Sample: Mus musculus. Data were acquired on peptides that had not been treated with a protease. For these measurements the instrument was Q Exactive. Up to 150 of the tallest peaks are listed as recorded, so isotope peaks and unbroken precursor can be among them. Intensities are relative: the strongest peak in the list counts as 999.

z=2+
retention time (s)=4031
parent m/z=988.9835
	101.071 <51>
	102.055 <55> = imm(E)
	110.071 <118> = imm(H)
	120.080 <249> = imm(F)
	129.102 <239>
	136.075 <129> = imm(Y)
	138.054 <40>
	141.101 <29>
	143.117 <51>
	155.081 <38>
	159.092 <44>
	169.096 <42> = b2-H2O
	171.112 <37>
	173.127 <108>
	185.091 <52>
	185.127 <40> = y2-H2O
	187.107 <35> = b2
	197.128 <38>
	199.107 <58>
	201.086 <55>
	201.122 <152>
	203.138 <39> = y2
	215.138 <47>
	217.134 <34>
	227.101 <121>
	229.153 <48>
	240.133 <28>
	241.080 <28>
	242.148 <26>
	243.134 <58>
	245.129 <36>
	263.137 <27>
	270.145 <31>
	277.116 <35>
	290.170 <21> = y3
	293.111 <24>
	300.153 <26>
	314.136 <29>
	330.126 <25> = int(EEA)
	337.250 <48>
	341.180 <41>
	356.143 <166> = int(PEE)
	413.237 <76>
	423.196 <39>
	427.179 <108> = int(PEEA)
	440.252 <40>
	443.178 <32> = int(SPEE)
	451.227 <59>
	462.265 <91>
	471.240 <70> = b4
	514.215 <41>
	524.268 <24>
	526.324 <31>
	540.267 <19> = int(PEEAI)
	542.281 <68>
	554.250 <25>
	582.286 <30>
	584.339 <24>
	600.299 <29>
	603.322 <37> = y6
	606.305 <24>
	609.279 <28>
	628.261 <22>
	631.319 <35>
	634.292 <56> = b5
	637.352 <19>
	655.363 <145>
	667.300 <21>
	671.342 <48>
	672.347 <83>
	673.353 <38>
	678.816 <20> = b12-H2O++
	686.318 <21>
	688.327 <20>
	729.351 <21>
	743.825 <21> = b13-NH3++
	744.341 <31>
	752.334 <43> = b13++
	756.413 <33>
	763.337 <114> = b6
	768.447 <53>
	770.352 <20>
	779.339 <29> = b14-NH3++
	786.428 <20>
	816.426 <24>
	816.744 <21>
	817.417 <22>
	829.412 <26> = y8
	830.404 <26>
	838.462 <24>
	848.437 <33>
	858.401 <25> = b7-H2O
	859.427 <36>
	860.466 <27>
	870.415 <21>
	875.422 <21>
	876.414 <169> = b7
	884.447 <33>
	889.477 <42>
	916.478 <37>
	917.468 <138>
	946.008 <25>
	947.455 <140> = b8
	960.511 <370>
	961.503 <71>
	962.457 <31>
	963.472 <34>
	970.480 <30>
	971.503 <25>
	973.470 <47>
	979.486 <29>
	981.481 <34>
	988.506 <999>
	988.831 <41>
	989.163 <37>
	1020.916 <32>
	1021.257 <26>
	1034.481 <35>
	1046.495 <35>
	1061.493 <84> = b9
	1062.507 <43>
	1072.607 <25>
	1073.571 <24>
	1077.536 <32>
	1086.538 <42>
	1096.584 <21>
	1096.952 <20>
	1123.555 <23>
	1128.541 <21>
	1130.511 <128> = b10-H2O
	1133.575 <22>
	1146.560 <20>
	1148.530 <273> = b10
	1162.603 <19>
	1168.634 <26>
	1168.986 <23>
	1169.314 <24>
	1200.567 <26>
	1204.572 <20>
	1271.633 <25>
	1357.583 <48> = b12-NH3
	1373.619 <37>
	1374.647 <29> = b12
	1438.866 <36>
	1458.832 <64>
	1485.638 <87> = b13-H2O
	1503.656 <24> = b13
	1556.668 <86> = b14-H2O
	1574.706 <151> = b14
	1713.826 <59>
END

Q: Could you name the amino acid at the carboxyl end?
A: A = alanine.

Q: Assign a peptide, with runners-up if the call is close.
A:
1) SVFHYEIANSPEEAISLA	99%

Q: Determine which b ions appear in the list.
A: b2, b4, b5, b6, b7, b8, b9, b10, b12, b13 and b14.

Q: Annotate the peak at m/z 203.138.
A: The ion observed at m/z 203.138 is y2. It represents the last 2 residues (LA), charge 1+.

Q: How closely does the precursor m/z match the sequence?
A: Calc. m/z 988.9836, error -0.1 ppm.

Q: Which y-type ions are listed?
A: y2, y3, y6 and y8.